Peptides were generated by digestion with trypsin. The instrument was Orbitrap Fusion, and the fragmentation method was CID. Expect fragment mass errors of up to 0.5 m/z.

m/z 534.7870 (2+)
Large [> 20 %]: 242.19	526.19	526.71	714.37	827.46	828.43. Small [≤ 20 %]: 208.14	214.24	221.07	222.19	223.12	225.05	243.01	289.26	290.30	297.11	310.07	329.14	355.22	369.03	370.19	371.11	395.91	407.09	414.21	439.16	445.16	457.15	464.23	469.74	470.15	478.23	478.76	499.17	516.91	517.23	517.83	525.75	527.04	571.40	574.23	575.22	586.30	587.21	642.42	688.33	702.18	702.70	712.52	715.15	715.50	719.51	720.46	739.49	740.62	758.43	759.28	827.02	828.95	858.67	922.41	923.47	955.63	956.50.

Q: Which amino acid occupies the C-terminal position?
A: It is lysine (K).

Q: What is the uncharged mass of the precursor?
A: First m/z − 1.00728, then × 2: 1067.559 Da.

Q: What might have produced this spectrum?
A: LQLQEFYK
Conf.: 0.99

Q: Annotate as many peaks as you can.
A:
* 827.46 = y6
* 242.19 = b2
* 828.43 = y6 isotope
* 714.37 = y5
* 526.71 = parent-NH3^2
* 225.05 = b2-NH3
* 355.22 = b3
* 525.75 = parent-H2O^2
* 586.30 = y4
* 457.15 = y3
* 922.41 = b7
* 214.24 = a2
* 587.21 = y4 isotope
* 923.47 = b7 isotope